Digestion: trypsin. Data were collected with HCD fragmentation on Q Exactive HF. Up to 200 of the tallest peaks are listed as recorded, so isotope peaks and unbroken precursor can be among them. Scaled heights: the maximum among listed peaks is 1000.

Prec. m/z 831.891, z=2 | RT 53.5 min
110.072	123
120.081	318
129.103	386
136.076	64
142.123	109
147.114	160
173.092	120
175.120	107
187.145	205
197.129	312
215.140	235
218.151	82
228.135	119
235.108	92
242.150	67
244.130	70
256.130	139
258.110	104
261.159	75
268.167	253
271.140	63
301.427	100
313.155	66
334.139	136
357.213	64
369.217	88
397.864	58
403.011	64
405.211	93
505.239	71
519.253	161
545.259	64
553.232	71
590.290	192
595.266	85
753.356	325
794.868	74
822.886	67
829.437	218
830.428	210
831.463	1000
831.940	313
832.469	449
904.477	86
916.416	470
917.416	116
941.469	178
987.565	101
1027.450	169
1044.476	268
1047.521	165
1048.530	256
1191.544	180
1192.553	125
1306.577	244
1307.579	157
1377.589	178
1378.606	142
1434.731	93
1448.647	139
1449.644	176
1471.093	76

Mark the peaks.
mz,ion
147.114,y1
261.159,y2
405.211,y4
519.253,y5
590.290,y6
753.356,y7
916.416,y8
1044.476,y9
1191.544,y10
1306.577,y11
1448.647,y13
215.140,b2
357.213,b4
129.103,y1-H2O
244.130,y2-NH3
1027.450,y9-NH3
197.129,b2-H2O
268.167,b3-H2O
187.145,a2
822.886,parent-H2O^2+
173.092,TA internal
235.108,YA internal
258.110,AAD internal
334.139,ADF internal
120.081,Imm-F
136.076,Imm-Y
917.416,y8 13C
1192.553,y10 13C
1307.579,y11 13C
1449.644,y13 13C

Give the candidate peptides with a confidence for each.
1. ITAADFQYYANSGNK (99%)

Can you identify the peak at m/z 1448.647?
Ion: y13. m/z: 1448.647. Corresponds to the last 13 residues (AADFQYYANSGNK), charge 1+.

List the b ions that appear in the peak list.
b2 and b4.